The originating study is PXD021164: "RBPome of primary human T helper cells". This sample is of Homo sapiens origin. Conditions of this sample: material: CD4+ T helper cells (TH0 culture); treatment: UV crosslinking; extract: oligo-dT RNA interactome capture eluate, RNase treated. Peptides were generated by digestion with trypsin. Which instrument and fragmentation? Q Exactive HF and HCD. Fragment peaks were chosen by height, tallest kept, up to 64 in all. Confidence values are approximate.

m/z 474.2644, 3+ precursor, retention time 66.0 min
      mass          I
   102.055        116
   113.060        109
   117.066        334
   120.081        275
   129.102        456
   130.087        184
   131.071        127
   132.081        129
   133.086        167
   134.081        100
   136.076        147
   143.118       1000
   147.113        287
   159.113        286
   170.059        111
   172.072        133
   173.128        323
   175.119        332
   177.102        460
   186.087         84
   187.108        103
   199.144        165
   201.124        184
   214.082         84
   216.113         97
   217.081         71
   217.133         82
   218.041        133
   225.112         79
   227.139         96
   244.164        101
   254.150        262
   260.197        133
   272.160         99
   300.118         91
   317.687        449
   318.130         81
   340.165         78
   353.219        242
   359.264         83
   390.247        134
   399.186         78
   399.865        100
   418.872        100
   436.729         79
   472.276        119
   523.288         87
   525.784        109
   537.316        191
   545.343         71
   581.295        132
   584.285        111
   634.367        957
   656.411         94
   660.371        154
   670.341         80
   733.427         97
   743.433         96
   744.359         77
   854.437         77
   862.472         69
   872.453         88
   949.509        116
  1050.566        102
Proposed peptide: [Carbamidomethyl]-ITVTSEVPFSKR
Posterior probability: 0.70
Neutral mass: 1419.771 Da
Fragment matches: 102.055 -> imm E | 120.081 -> imm F | 143.118 -> a1 | 173.128 -> internal-TV-CO | 175.119 -> y1 | 201.124 -> internal-TV | 217.081 -> internal-SE | 244.164 -> a2 | 254.150 -> b2-H2O | 272.160 -> b2 | 300.118 -> internal-TSE-H2O | 317.687 -> y5++ | 318.130 -> internal-TSE | 353.219 -> b3-H2O | 390.247 -> y3 | 472.276 -> b4 | 525.784 -> y9++ | 537.316 -> y4 | 634.367 -> y5 | 670.341 -> b6-H2O | 733.427 -> y6 | 862.472 -> y7 | 949.509 -> y8 | 1050.566 -> y9